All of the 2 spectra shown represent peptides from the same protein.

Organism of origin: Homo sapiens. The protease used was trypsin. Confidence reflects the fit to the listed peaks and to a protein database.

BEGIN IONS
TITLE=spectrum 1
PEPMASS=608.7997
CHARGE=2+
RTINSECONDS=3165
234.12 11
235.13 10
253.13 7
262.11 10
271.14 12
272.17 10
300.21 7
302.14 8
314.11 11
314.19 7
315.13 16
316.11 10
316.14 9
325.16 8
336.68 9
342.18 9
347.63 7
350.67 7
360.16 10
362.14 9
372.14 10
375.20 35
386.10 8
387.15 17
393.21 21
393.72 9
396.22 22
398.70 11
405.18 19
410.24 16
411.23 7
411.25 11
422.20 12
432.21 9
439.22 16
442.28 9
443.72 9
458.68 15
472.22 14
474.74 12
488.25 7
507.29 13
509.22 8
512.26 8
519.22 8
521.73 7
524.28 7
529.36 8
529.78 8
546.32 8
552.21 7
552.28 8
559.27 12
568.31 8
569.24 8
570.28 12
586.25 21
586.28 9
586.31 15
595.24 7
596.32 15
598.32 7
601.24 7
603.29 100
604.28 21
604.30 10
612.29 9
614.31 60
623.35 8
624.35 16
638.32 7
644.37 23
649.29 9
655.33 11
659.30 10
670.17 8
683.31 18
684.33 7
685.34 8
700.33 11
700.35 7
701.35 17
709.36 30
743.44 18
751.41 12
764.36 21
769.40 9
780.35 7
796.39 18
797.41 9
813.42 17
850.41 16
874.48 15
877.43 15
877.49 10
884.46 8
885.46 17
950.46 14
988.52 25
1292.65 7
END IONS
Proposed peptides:
  NFINNPLAQAD - 0.99
Ion assignments:
m/z 603.29: b5
m/z 614.31: y6
m/z 375.20: b3
m/z 396.22: internal NPLA
m/z 586.25: b5-17
m/z 683.31: b6-17
m/z 796.39: b7-17
m/z 813.42: b7
m/z 387.15: y4-17
m/z 315.13: y3-18
m/z 410.24: internal PLAQ
m/z 472.22: b4-17
m/z 262.11: b2
m/z 316.11: y3-17
m/z 884.46: b8
m/z 700.35: b6

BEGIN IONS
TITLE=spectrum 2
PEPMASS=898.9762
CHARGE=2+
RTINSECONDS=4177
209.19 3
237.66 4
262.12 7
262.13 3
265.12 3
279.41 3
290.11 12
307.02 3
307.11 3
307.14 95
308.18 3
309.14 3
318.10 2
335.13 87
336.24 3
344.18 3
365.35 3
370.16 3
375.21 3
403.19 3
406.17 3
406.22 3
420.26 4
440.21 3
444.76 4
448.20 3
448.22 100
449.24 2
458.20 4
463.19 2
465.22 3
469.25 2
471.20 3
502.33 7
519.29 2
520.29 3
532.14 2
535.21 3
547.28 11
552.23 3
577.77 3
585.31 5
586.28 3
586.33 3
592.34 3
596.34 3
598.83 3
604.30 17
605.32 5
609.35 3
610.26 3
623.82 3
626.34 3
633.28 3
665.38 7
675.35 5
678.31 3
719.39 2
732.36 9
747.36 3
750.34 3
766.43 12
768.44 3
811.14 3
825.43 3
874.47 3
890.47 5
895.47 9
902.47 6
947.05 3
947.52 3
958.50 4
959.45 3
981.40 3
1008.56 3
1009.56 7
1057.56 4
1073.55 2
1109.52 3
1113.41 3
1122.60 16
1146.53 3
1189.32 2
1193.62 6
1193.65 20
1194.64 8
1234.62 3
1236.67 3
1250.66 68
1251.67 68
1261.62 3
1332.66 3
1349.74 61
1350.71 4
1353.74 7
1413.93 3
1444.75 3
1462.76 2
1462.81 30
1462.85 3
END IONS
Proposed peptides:
  NGYIVGANIETYLLEK - 0.99
Ion assignments:
m/z 448.22: b4
m/z 307.14: a3
m/z 335.13: b3
m/z 1251.67: y11 13C
m/z 1250.66: y11
m/z 1349.74: y12
m/z 1462.81: y13
m/z 1193.65: y10
m/z 604.30: b6
m/z 1122.60: y9
m/z 766.43: y6
m/z 547.28: b5
m/z 895.47: y7
m/z 665.38: y5
m/z 502.33: y4
m/z 902.47: b9
m/z 890.47: p-17(2+)
m/z 675.35: b7
m/z 265.12: internal TY
m/z 1008.56: y8
m/z 519.29: a5
m/z 318.10: b3-17

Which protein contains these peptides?
Myosin-9 (MYH9, P35579).